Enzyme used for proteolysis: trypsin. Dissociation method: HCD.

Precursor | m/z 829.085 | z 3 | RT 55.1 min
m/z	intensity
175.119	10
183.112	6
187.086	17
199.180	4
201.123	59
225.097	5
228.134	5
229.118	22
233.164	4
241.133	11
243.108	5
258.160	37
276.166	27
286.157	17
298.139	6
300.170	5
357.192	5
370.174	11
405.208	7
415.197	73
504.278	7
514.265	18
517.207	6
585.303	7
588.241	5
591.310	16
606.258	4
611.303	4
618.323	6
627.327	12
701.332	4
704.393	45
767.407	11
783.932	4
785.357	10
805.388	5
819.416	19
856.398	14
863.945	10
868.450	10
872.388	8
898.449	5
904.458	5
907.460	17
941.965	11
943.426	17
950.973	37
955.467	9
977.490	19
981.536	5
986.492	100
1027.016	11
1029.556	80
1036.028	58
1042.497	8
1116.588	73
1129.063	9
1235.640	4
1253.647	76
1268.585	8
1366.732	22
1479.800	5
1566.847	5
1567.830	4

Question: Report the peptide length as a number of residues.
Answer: Its length is 22 residues.

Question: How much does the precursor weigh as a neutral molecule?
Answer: (m/z − 1.00728) × 3 = 2484.233 Da.

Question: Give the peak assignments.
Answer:
- y1, 175.119
- a2, 201.123
- int(HS), 225.097
- b2, 229.118
- int(WV-CO), 258.160
- y2, 276.166
- int(WV), 286.157
- int(LW), 300.170
- int(WVA), 357.192
- y3, 405.208
- b3, 415.197
- y4, 504.278
- b4, 514.265
- b5, 585.303
- y5, 591.310
- y11-H2O²⁺, 618.323
- y11²⁺, 627.327
- y6, 704.393
- y14²⁺, 783.932
- y7, 819.416
- y15²⁺, 863.945
- y16-H2O²⁺, 898.449
- y16²⁺, 907.460
- y17-H2O²⁺, 941.965
- y17²⁺, 950.973
- y18-H2O²⁺, 977.490
- y18²⁺, 986.492
- y19-H2O²⁺, 1027.016
- y9, 1029.556
- y19²⁺, 1036.028
- y10, 1116.588
- y20²⁺, 1129.063
- y11-H2O, 1235.640
- y11, 1253.647
- y12, 1366.732
- y14, 1566.847

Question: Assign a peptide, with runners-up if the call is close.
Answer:
#1 DLWVASSC(cam)SLLHSPIDLSVETR [99%]

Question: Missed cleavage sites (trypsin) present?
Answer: There are none.

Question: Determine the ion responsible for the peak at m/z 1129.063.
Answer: m/z 1129.063 is due to y20²⁺, that is, the last 20 residues (WVASSCSLLHSPIDLSVETR), charge 2+.

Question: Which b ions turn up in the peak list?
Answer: b2, b3, b4 and b5.